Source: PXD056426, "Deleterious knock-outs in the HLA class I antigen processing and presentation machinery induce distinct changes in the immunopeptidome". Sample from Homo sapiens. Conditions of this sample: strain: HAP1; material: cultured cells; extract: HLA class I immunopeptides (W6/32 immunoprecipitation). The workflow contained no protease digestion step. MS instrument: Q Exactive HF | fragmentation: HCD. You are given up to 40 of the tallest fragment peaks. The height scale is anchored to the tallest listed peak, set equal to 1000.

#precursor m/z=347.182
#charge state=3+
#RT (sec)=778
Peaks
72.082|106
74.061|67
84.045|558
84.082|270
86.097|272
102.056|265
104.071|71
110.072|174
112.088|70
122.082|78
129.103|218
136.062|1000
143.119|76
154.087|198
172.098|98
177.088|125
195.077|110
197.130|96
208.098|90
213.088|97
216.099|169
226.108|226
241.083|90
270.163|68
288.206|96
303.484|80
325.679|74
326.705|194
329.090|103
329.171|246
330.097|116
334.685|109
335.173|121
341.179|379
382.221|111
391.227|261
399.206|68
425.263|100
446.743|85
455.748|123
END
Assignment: EEERAHRL
Certainty: 99%
Could also be: -
Modifications: none; Molecular formula: C42H70N16O15; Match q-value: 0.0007; Protein match: Bromodomain-containing protein 2 (BRD2, P25440); Species: Homo sapiens; Precursor neutral mass: 1038.524 Da; Order not fixed by the main ion series: R4-A5, R7-L8
Peak annotations: y2 at 288.206, y3 at 425.263, y5++ at 326.705, y6++ at 391.227, y7++ at 455.748, y6-H2O++ at 382.221, y7-H2O++ at 446.743, b2-H2O at 241.083, a1 at 102.056, p-H2O+++ at 341.179, imm(E-H2O) at 84.045, imm(L/I) at 86.097, imm(H) at 110.072, imm(R-NH3) at 112.088